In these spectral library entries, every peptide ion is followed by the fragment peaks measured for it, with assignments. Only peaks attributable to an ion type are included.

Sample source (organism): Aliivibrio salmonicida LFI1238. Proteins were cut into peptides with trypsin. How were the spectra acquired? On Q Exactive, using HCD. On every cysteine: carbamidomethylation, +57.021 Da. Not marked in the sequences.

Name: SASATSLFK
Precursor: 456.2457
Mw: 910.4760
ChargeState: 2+
ms2:
- [74.061, 24, "immonium T"]
- [84.081, 65, "immonium K-NH3"]
- [86.097, 157, "immonium L/I"]
- [120.081, 82, "immonium F"]
- [129.102, 101, "y1-H2O"]
- [130.086, 46, "y1-NH3"]
- [131.082, 999, "a2"]
- [147.113, 84, "y1"]
- [159.076, 470, "b2"]
- [228.098, 40, "b3-H2O"]
- [242.113, 17, "internal SAT-H2O"]
- [246.108, 31, "b3"]
- [260.124, 16, "internal SAT"]
- [276.170, 18, "y2-H2O"]
- [294.181, 92, "y2"]
- [299.134, 14, "b4-H2O"]
- [368.205, 52, "y7-H2O 2+"]
- [407.265, 18, "y3"]
- [494.297, 33, "y4"]
- [595.344, 43, "y5"]
- [666.381, 25, "y6"]
- [753.413, 63, "y7"]
Confidence in the match: 0.99

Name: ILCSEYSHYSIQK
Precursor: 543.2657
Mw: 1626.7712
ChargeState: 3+
ms2:
- [129.102, 843, "y1-H2O"]
- [130.086, 415, "y1-NH3"]
- [133.043, 195, "immonium C(cam)"]
- [136.076, 271, "immonium Y"]
- [147.113, 553, "y1"]
- [199.180, 999, "a2"]
- [217.082, 107, "internal SE"]
- [220.075, 134, "internal CS-CO"]
- [227.175, 315, "b2"]
- [248.070, 153, "internal CS"]
- [257.161, 127, "y2-H2O"]
- [258.145, 307, "y2-NH3"]
- [275.172, 148, "y2"]
- [359.102, 142, "internal CSE-H2O"]
- [377.112, 138, "internal CSE"]
- [475.289, 142, "y4"]
- [638.349, 135, "y5"]
- [701.309, 154, "y11 2+"]
- [775.414, 121, "y6"]
- [862.442, 158, "y7"]
- [1025.500, 121, "y8"]
- [1241.577, 121, "y10"]
Confidence in the match: 0.99

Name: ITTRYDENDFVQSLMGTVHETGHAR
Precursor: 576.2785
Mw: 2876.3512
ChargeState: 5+
ms2:
- [201.123, 172, "internal SL"]
- [215.139, 225, "b2"]
- [228.134, 132, "b4-NH3 2+"]
- [404.196, 572, "y7 2+"]
- [440.237, 191, "y4"]
- [453.730, 148, "y8 2+"]
- [523.760, 146, "y10-H2O 2+"]
- [532.766, 733, "y10 2+"]
- [541.284, 574, "y5"]
- [554.749, 432, "b9 2+"]
- [589.280, 149, "y11-H2O 2+"]
- [598.285, 999, "y11 2+"]
- [628.283, 129, "b10 2+"]
- [654.827, 240, "y12 2+"]
- [670.327, 679, "y6"]
- [698.343, 494, "y13 2+"]
- [753.861, 335, "y14-NH3 2+"]
- [807.385, 890, "y7"]
- [879.420, 148, "b7"]
- [906.452, 190, "y8"]
- [1064.525, 312, "y10"]
- [1108.490, 974, "b9"]
- [1195.564, 135, "y11"]
- [1255.559, 364, "b10"]
- [1354.628, 130, "b11"]
Confidence in the match: 0.99

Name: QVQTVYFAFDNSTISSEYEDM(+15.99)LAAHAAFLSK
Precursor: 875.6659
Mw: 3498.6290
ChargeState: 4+
ms2:
- [263.103, 403, "internal FD"]
- [283.144, 498, "internal YF-CO"]
- [311.139, 447, "internal YF"]
- [339.167, 556, "b3-NH3"]
- [347.229, 550, "y3"]
- [356.193, 374, "b3"]
- [382.175, 361, "internal YFA"]
- [439.229, 469, "b4-H2O"]
- [440.212, 458, "b4-NH3"]
- [494.299, 730, "y4"]
- [538.299, 774, "b5-H2O"]
- [556.311, 497, "b5"]
- [565.335, 541, "y5"]
- [636.372, 699, "y6"]
- [701.362, 512, "b6-H2O"]
- [702.354, 345, "b6-NH3"]
- [719.373, 556, "b6"]
- [773.431, 690, "y7"]
- [791.881, 316, "y14 2+"]
- [844.466, 815, "y8"]
- [848.430, 472, "b7-H2O"]
- [911.438, 305, "y17-CH4SO 2+"]
- [915.504, 791, "y9"]
- [919.469, 439, "b8-H2O"]
- [937.479, 354, "b8"]
- [943.437, 720, "y17 2+"]
- [943.937, 999, "y17 2+ iso1"]
- [1028.589, 343, "y10"]
- [1290.656, 316, "y12"]
Confidence in the match: 0.99

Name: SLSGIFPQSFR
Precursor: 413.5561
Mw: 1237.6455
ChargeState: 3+
ms2:
- [86.097, 926, "immonium L/I"]
- [101.071, 45, "immonium Q"]
- [120.081, 999, "immonium F"]
- [145.061, 32, "internal SG"]
- [158.092, 40, "y1-NH3"]
- [173.128, 890, "a2"]
- [175.119, 162, "y1"]
- [198.123, 31, "internal PQ-CO"]
- [201.123, 208, "b2"]
- [207.113, 44, "internal SF-CO"]
- [226.118, 107, "internal PQ"]
- [235.108, 30, "internal SF"]
- [258.145, 187, "internal LSG"]
- [309.155, 114, "y5-NH3 2+"]
- [317.669, 267, "y5 2+"]
- [322.188, 39, "y2"]
- [327.166, 145, "b4-H2O"]
- [345.176, 56, "b4"]
- [391.204, 34, "y6 2+"]
- [409.219, 243, "y3"]
- [430.265, 43, "a5"]
- [440.250, 43, "b5-H2O"]
- [458.261, 32, "b5"]
- [520.251, 81, "y4-NH3"]
- [537.278, 166, "y4"]
- [617.303, 35, "y5-NH3"]
- [634.330, 439, "y5"]
- [781.398, 76, "y6"]
Confidence in the match: 0.98